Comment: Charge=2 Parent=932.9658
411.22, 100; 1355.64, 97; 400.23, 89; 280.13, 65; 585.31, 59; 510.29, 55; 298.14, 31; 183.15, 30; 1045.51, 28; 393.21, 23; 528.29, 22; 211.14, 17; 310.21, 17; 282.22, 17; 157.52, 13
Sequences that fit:
- [+42.0106]-GTPIVYFDMTIGGAPAGR (90%)
Modified residues: acetylation on the N-terminus
Monoisotopic mass: 1863.9189 Da
Precursor error: -1.0 ppm
Matched intensity: 96%
Cleavages seen: 7 of 17
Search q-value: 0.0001
Species: Phaeocystis antarctica
Fragment annotation: int(PI-CO) (183.15), int(PI) (211.14), b(3)-H2O (280.13), b(3) (298.14), int(PIV) (310.21), b(4)-H2O (393.21), y(4) (400.23), b(4) (411.22), b(5) (510.29), y(6) (528.29), y(7) (585.31), y(11) (1045.51), y(13) (1355.64)

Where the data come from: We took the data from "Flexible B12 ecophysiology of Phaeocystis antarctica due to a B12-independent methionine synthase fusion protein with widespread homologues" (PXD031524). The material is from Phaeocystis antarctica. Digestion was done with trypsin. The measurements were made on Q Exactive.